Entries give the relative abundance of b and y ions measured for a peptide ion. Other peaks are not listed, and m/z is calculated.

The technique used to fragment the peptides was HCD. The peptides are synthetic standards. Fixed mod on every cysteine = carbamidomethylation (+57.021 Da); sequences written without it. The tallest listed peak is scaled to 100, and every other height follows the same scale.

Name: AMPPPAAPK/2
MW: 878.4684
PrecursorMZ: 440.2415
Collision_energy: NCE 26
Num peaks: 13
147.1128 1 y1
203.0849 6 b2
242.1499 2 y5++
244.1656 2 y2
290.6763 10 y6++
300.1376 1 b3
315.2027 1 y3
339.2027 100 y7++
386.2398 1 y4
404.7229 1 y8++
483.2926 8 y5
580.3453 15 y6
677.3981 40 y7

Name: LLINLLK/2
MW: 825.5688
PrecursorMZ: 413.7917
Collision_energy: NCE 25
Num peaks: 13
147.1128 3 y1
227.1754 24 b2
260.1969 3 y2
300.7076 1 y5++
340.2595 1 b3
357.2496 2 y6++
373.2809 2 y3
454.3024 5 b4
487.3239 11 y4
567.3865 2 b5
600.4079 100 y5
680.4705 1 b6
713.4920 30 y6

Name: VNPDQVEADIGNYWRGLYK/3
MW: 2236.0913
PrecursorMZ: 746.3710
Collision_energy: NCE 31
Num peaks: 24
147.1128 33 y1
214.1186 100 b2
310.1761 38 y2
426.1983 3 b4
480.2816 13 y4
493.2664 3 y7++
578.7985 11 y9++
635.3406 48 y10++
692.8541 15 y11++
728.3726 30 y12++
792.8939 70 y13++
822.4621 19 y6
842.4281 51 y14++
906.4574 33 y15++
963.9709 32 y16++
964.4685 80 b17++
985.5254 16 y7
1012.4973 59 y17++
1099.5684 10 y8
1156.5898 46 y9
1269.6738 16 y10
1384.7008 9 y11
1455.7379 9 y12
1584.7805 4 y13

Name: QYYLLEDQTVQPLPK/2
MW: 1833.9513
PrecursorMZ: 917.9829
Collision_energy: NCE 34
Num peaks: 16
147.1128 9 y1
244.1656 100 y2
292.1292 35 b2
357.2496 7 y3
454.3024 56 y4
455.1925 48 b3
568.2766 4 b4
582.3610 7 y5
681.4294 5 y6
782.4771 8 y7
910.5356 6 y8
1025.5626 17 y9
1154.6052 23 y10
1267.6892 18 y11
1380.7733 8 y12
1543.8367 4 y13

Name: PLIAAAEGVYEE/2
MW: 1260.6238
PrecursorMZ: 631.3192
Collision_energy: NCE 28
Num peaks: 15
148.0604 90 y1
211.1441 25 b2
277.1030 45 y2
324.2282 21 b3
395.2653 21 b4
440.1664 54 y3
466.3024 39 b5
537.3395 30 b6
666.3821 34 b7
723.4036 85 b8
725.2988 4 y6
796.3359 4 y7
822.4720 100 b9
985.5353 34 b10
1114.5779 14 b11

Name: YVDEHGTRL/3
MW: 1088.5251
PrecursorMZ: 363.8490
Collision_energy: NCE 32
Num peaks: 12
132.1019 2 y1
263.1390 2 b2
288.2030 3 y2
292.1692 67 y5++
356.6905 10 y6++
389.2507 8 y3
414.2039 26 y7++
446.2722 100 y4
463.7382 9 y8++
583.3311 38 y5
712.3737 15 y6
827.4006 17 y7

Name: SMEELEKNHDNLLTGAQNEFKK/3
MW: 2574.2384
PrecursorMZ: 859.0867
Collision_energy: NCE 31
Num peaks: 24
147.1128 26 y1
219.0798 39 b2
275.2078 10 y2
348.1224 27 b3
422.2762 19 y3
477.1650 24 b4
590.2490 11 b5
607.2614 23 b10++
664.2828 56 b11++
665.3617 10 y5
720.8248 31 b12++
739.3859 9 y13++
793.4203 10 y6
856.4014 9 b15++
864.4574 15 y7
864.9368 7 y15++
921.4789 51 y8
928.9843 13 y16++
993.5056 14 y17++
1022.5266 100 y9
1050.0476 12 y18++
1114.5690 13 y19++
1135.6106 41 y10
1179.0902 11 y20++

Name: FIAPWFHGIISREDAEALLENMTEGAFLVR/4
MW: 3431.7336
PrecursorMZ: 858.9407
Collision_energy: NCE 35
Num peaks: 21
175.1190 32 y1
261.1598 54 b2
274.1874 16 y2
332.1969 17 b3
387.2714 13 y3
512.2682 5 y9++
534.3398 27 y4
605.3770 16 y5
662.3984 100 y6
762.3973 7 b6
791.4410 73 y7
892.4887 97 y8
935.4678 21 b16++
970.9863 70 b17++
1023.5292 29 y9
1027.5283 77 b18++
1084.0704 17 b19++
1137.5721 20 y10
1148.5917 25 b20++
1205.6132 19 b21++
1266.6147 16 y11

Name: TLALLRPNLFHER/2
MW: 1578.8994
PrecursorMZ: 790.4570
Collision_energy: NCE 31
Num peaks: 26
175.1190 100 y1
215.1390 33 b2
286.1761 50 b3
304.1616 11 y2
399.2602 21 b4
441.2205 9 y3
456.7379 4 y7++
512.3442 4 b5
534.7885 3 y8++
588.2889 8 y4
591.3306 8 y9++
638.8799 8 b11++
647.8726 5 y10++
668.4454 30 b6
683.3911 6 y11++
701.3729 7 y5
703.4012 13 b12++
739.9332 6 y12++
815.4158 4 y6
879.5411 4 b8
912.4686 93 y7
992.6251 10 b9
1068.5697 3 y8
1139.6935 32 b10
1276.7524 12 b11
1405.7950 41 b12

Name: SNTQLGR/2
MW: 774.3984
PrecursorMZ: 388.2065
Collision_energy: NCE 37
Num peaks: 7
175.1190 73 y1
202.0822 38 b2
232.1404 90 y2
303.1299 12 b3
345.2245 100 y3
473.2831 48 y4
574.3307 74 y5

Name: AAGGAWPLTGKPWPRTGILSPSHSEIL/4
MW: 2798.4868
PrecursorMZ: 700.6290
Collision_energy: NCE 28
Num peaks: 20
132.1019 18 y1
143.0815 100 b2
200.1030 19 b3
245.1860 13 y2
257.1244 30 b4
328.1616 22 b5
514.2408 15 b6
724.3777 7 b8
753.9174 12 y14++
762.7584 86 y21+++
782.4043 33 y7
809.4291 11 b24+++
824.4413 29 b16++
824.7848 41 y22+++
869.4363 18 y8
886.4781 70 y25+++
895.4834 36 y16++
988.0416 10 y18++
1038.5654 17 y19++
1143.6339 65 y21++